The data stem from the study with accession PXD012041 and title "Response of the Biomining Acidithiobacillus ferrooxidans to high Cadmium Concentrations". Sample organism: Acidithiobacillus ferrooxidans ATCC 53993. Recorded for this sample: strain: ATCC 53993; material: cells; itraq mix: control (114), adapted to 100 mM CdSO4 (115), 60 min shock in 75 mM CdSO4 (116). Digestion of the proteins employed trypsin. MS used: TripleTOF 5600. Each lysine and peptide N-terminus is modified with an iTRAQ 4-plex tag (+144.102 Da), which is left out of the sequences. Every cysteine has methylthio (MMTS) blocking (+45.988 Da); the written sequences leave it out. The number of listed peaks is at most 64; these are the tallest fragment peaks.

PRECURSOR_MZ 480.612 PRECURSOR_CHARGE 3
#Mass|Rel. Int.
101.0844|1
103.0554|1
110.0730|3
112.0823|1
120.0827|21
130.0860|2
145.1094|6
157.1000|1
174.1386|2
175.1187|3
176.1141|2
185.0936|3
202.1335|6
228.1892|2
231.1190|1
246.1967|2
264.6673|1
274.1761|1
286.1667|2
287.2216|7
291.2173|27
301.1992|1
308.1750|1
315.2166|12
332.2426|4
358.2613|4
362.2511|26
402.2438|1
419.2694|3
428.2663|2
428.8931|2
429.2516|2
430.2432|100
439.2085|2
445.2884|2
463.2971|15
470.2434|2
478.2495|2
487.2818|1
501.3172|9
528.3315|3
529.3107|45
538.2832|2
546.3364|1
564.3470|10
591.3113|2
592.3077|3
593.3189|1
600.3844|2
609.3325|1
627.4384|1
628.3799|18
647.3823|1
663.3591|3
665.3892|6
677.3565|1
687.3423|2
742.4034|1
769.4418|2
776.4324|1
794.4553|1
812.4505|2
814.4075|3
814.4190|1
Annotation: 291.2173: y1 +K; 362.2511: y2 +A; 463.2971: y3 +T; 564.3470: y4 +T; 665.3892: y5 +T; 812.4505: y6 +F; 202.1335: b1 +G; 315.2166: b2 +L; 430.2432: b3 +D; 529.3107: b4 +V; 628.3799: b5 +V; 445.2884: y3-H2O; 546.3364: y4-H2O; 647.3823: y5-H2O; 794.4553: y6-H2O; 174.1386: a1; 287.2216: a2; 402.2438: a3; 501.3172: a4; 600.3844: a5; 120.0827: F immonium; 145.1094: tag ion
First choice: GLDVVFTTTAK
Confidence in the match: 99%
Mods: only the fixed ones
Monoisotopic mass: 1438.8275 Da
Backbone bonds with an ion: 10 of 10
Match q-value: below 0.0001
Source protein: Large ribosomal subunit protein uL5 (rplE, A0A2W1K7E4)
Location: 152-162
Observed mass: 1438.814 Da
Order not shown by the fragments: none